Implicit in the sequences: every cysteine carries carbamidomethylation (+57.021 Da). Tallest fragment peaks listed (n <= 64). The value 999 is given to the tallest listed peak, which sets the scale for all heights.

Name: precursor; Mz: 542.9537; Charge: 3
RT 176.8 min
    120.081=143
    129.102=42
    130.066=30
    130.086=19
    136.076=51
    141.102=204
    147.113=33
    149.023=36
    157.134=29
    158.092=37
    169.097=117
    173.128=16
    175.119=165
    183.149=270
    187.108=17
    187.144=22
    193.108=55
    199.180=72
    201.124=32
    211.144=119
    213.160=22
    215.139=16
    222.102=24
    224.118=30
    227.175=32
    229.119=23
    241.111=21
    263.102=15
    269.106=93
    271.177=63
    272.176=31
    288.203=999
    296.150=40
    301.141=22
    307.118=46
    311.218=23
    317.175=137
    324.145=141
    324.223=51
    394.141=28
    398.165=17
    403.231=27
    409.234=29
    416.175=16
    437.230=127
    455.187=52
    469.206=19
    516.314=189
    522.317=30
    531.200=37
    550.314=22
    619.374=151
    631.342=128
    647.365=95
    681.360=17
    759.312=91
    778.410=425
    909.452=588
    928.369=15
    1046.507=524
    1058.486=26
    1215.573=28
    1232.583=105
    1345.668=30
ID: APILWHMFDLDLR
Conf.: 99%
Modified residues: none
Molecular formula: C77H115N19O18S
Theoretical neutral mass: 1625.8388 Da
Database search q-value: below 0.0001
From protein: Dolichyl-diphosphooligosaccharide--protein glycosyltransferase subunit 2 (G4LWX4)
Protein positions: 541-553
Taxon: Schistosoma mansoni
Fragment assignments: {"F immonium": 120.08, "a2": 141.10, "y1-NH3": 158.09, "b2": 169.10, "y1": 175.12, "internal PI-CO": 183.15, "internal IL-CO": 199.18, "internal DL-CO": 201.12, "internal PI": 211.14, "internal IL": 227.18, "internal DL": 229.12, "internal HM-CO": 241.11, "internal FD": 263.10, "internal HM": 269.11, "y2-NH3": 271.18, "y2": 288.20, "internal WH-CO": 296.15, "internal WH": 324.15, "internal MFD": 394.14, "y3": 403.23, "internal HMF": 416.18, "internal LWH": 437.23, "internal WHM": 455.19, "y4": 516.31, "internal HMFD": 531.20, "internal ILWH": 550.31, "y5": 631.34, "internal PILWH": 647.37, "y6": 778.41, "y7": 909.45, "y8": 1046.51, "y9": 1232.58, "y10": 1345.67}

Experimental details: Sample from Schistosoma mansoni. Sample conditions: material: male head; time: adult, 45 days after mouse infection; sex: male. Cleaved with trypsin.